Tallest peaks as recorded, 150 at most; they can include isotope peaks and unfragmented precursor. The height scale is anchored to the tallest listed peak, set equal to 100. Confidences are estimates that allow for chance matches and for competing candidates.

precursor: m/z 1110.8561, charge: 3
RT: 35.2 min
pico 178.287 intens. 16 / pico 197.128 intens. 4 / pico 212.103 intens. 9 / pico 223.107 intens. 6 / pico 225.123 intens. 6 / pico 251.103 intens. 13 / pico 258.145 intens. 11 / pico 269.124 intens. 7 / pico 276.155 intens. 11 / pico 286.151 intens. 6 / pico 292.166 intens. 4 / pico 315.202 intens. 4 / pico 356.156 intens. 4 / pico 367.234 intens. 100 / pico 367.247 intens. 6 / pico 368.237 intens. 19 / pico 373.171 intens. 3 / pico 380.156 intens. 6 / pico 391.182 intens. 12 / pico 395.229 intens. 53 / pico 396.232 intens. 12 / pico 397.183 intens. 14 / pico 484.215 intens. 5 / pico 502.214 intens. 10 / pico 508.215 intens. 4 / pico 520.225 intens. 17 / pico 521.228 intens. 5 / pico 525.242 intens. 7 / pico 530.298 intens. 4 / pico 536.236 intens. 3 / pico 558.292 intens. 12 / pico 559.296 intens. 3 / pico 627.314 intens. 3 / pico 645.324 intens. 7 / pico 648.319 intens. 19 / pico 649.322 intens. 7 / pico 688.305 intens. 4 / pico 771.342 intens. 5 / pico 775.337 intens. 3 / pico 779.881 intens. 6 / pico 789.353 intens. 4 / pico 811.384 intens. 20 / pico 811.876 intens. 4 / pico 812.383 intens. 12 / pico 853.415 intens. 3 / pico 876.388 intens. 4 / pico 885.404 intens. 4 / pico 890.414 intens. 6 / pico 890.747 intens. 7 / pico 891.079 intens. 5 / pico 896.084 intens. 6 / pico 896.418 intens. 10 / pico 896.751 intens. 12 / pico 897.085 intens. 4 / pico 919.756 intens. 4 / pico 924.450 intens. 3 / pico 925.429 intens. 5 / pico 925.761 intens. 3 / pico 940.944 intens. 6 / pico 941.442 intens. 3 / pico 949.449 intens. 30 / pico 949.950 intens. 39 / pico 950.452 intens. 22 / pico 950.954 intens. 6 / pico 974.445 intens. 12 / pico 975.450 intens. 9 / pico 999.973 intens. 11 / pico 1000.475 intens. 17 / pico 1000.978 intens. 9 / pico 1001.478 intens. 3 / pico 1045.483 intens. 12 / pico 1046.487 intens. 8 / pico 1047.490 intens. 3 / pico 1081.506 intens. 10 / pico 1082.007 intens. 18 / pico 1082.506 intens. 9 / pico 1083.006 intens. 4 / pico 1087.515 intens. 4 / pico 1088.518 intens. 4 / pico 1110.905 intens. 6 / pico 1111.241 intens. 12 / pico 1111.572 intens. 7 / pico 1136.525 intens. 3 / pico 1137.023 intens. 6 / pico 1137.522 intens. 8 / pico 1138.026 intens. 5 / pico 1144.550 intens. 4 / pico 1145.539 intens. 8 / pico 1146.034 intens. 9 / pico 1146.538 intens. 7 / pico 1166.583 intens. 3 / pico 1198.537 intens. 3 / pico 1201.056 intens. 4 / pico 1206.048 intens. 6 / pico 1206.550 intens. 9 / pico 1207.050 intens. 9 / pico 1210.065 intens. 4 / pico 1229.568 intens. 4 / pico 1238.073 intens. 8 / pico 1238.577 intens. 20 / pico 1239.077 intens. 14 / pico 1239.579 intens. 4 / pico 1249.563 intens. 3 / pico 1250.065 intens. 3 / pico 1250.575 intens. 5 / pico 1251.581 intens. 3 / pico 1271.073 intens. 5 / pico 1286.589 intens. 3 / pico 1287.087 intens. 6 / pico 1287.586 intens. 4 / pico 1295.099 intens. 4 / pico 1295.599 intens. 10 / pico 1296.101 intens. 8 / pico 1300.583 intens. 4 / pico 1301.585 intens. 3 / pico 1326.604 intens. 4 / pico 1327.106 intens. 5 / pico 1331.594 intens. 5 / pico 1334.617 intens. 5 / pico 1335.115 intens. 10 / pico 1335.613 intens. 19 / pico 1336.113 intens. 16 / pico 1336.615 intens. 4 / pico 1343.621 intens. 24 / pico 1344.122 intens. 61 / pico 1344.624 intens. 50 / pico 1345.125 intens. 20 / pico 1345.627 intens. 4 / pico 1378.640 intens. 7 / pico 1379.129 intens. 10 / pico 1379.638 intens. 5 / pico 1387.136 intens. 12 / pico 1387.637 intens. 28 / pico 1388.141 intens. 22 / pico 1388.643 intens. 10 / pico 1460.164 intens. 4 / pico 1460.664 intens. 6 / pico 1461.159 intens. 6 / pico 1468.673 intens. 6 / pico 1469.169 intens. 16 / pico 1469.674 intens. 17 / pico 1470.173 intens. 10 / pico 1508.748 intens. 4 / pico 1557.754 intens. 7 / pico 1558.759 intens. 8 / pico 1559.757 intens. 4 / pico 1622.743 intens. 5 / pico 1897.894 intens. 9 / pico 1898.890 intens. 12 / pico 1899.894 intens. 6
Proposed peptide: (pyro)-QIGIYSPNGQQYTPQDREQVAYYKEDEK
Probability: 99%
Modifications: cyclisation to pyroglutamate on the N-terminus; Elemental formula: C147H216N38O51; Calculated monoisotopic mass: 3329.5477 Da; Precursor error: -0.4 ppm; Explained intensity: 81%; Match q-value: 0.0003; Source protein: Pyruvate dehydrogenase E1 component (aceE, P0AFG9)
Fragment assignments: a2 at 197.13; internal PN at 212.10; internal YS-28 at 223.11; b2 at 225.12; internal YS at 251.10; y2-18 at 258.15; internal PNG at 269.12; y2 at 276.16; internal RE at 286.15; internal YK at 292.17; internal SPNG at 356.16; a4 at 367.23; a4+i at 368.24; y3-18 at 373.17; y3 at 391.18; b4 at 395.23; b4+i at 396.23; internal PNGQ at 397.18; y4-18 at 502.21; y4 at 520.23; y4+i at 521.23; internal PNGQQ at 525.24; a5 at 530.30; internal YKED at 536.24; b5 at 558.29; b5+i at 559.30; b6-18 at 627.31; b6 at 645.32; y5 at 648.32; y5+i at 649.32; internal PNGQQY at 688.31; y6 at 811.38; y6+i at 812.38; y15-17^2 at 940.94; y15-17^2+i at 941.44; y15^2 at 949.45; y15^2+i at 949.95; y15^2+2i at 950.45; y15^2+3i at 950.95; y7 at 974.45; y7+i at 975.45; y16^2 at 999.97; y16^2+i at 1000.48; y16^2+2i at 1000.98; y16^2+3i at 1001.48; y8 at 1045.48; y8+i at 1046.49; y8+2i at 1047.49; y17^2 at 1081.51; y17^2+i at 1082.01; y17^2+2i at 1082.51; y17^2+3i at 1083.01; y18-18^2 at 1136.53; y18-17^2 at 1137.02; y18-17^2+i at 1137.52; y18-17^2+2i at 1138.03; y9 at 1144.55; y18^2 at 1145.54; y18^2+i at 1146.03; y18^2+2i at 1146.54; y19-17^2 at 1201.06; y20-17^2 at 1229.57; y20^2 at 1238.07; y20^2+i at 1238.58; y20^2+2i at 1239.08; y20^2+3i at 1239.58; y21-17^2 at 1286.59; y21-17^2+i at 1287.09; y21-17^2+2i at 1287.59; y21^2 at 1295.10; y21^2+i at 1295.60; y21^2+2i at 1296.10; y22-18^2 at 1334.62; y22-17^2 at 1335.12; y22-17^2+i at 1335.61; y22-17^2+2i at 1336.11; y22-17^2+3i at 1336.62; y22^2 at 1343.62; y22^2+i at 1344.12; y22^2+2i at 1344.62; y22^2+3i at 1345.13; y23^2 at 1387.14; y23^2+i at 1387.64; y23^2+2i at 1388.14; y23^2+3i at 1388.64; y24-17^2 at 1460.16; y24-17^2+i at 1460.66; y24-17^2+2i at 1461.16; y24^2 at 1468.67; y24^2+i at 1469.17; y24^2+2i at 1469.67; y24^2+3i at 1470.17; y12 at 1557.75; y12+i at 1558.76; y12+2i at 1559.76; y15 at 1897.89; y15+i at 1898.89; y15+2i at 1899.89

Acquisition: Taxonomy: Escherichia coli. Sample details: run type: fraction series; strain: K12; material: affinity pull-down eluate from cell lysate; genotype: SPA-tagged yacL; treatment: anti-FLAG pull-down, bait YacL; extract: sulfo-SDA crosslinked tryptic peptides, peptide size exclusion fraction; fraction: SEC fraction 07. Proteins were subjected to digestion with trypsin. Which instrument? Orbitrap Fusion Lumos.